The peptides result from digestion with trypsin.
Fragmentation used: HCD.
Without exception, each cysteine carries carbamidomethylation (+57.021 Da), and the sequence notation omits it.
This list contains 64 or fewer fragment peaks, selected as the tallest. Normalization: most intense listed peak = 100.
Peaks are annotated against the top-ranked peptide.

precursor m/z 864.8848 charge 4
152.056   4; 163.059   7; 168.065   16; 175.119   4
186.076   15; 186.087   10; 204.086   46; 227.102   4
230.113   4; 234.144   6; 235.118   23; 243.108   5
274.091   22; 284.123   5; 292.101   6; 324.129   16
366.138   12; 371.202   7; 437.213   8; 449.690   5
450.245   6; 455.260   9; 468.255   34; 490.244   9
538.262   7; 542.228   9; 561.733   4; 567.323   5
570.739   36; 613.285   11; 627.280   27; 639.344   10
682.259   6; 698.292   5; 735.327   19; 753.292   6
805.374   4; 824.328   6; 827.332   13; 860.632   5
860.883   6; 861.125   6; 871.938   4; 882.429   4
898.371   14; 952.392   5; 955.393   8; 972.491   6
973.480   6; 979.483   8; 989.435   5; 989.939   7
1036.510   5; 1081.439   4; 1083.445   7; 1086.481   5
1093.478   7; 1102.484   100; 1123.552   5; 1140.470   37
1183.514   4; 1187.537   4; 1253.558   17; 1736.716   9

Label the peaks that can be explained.
234.144	y2 +SK
371.202	y3 +H
468.255	y4 +P
567.323	y5 +V
882.429	y8 +GEE
979.483	y9 +P
490.244	y9++
1036.510	y10 +G
989.435	y19++
1102.484	y21++ +PE
735.327	y21+++
1187.537	y23++ +GI
324.129	b3 +DAH
437.213	b4 +L
538.262	b5 +T
698.292	b6 +C
827.332	b7 +E
898.371	b8 +A
449.690	b8++
955.393	b9 +G
1083.445	b10 +Q
542.228	b10++
1140.470	b11 +G
570.739	b11++
1253.558	b12 +I
627.280	b12++
450.245	y4-H2O
1093.478	y21-H2O++
561.733	b11-H2O++
860.632	parent-NH3++++
186.087	int GQ
227.102	int PE
235.118	int PH
243.108	int GQG
284.123	int PEG
682.259	int PEGTCH
860.883	parent-NH3++++ iso1
989.939	y19++ iso1

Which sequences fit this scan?
DAHLTCEAGQGIPEGTCHAAQESGPGEEVPHSK
Probability: 99%

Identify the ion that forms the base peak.
m/z 1102.484 is assigned as y21++, that is, the last 21 residues (PEGTCHAAQESGPGEEVPHSK), charge 2+.

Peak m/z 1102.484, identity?
At m/z 1102.484 the ion is y21++, which denotes the last 21 residues (PEGTCHAAQESGPGEEVPHSK), charge 2+.